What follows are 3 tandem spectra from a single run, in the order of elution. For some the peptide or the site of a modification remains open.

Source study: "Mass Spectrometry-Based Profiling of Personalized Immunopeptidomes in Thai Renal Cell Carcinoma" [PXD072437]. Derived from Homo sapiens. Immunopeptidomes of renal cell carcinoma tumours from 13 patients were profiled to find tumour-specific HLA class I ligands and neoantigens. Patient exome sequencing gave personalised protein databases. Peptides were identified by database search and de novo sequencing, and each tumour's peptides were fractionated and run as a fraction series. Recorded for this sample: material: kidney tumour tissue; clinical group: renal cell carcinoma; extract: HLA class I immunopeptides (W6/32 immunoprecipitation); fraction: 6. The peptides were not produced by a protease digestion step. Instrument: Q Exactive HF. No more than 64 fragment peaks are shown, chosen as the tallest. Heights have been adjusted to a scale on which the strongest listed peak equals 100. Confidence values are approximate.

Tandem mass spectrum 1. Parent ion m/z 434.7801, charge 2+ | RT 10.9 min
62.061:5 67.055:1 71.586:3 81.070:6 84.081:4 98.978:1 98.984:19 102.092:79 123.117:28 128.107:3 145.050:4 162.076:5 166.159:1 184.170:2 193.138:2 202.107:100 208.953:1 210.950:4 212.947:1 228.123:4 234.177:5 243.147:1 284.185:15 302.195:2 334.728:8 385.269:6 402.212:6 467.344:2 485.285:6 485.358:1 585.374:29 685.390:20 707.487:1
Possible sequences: not identified

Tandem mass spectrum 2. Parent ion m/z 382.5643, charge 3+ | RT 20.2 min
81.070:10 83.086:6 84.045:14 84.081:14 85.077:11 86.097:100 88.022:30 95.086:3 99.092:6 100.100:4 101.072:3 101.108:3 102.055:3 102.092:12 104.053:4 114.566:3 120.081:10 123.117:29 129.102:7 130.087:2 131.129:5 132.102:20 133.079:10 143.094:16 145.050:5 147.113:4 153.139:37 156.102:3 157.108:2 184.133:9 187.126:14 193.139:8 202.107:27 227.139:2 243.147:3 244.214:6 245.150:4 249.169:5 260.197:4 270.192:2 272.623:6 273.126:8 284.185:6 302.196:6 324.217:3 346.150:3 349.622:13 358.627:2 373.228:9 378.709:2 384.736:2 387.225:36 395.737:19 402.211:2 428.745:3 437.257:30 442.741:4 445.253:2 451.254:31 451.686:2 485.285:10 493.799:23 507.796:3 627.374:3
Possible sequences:
1. RLARFEQLI: 0.90
Peak identities:
84.045  Imm-E-H2O
86.097  Imm-L/I
101.072  Imm-Q
102.055  Imm-E
120.081  Imm-F
132.102  y1
249.169  b4++
270.192  b2
378.709  b6-NH3++
387.225  b6++
442.741  b7-NH3++
451.254  b7++
507.796  b8++
627.374  b5-NH3

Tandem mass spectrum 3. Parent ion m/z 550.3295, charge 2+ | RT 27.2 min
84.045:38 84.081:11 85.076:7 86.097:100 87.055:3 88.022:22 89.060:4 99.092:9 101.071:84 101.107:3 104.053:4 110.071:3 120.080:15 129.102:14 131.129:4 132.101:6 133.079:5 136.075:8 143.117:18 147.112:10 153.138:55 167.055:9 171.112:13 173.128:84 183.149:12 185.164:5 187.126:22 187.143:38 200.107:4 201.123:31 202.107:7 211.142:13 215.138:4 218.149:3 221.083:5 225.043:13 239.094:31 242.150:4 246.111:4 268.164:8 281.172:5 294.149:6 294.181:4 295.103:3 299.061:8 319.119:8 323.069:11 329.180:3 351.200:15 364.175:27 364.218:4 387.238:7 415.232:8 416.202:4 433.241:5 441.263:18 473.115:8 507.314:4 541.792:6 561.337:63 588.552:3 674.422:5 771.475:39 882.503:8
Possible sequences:
1. SLQPLLPGFK: 0.95
Peak identities:
84.045  Imm-Q-NH3
84.081  Imm-K-NH3
86.097  Imm-L/I
101.071  Imm-Q
101.107  Imm-K
120.080  Imm-F
129.102  y1-H2O
147.112  y1
173.128  a2
201.123  b2
268.164  int LPG
281.172  y5++
294.181  y2
329.180  b3
351.200  y3
415.232  int LPGF
561.337  y5
674.422  y6
771.475  y7
882.503  y8-NH3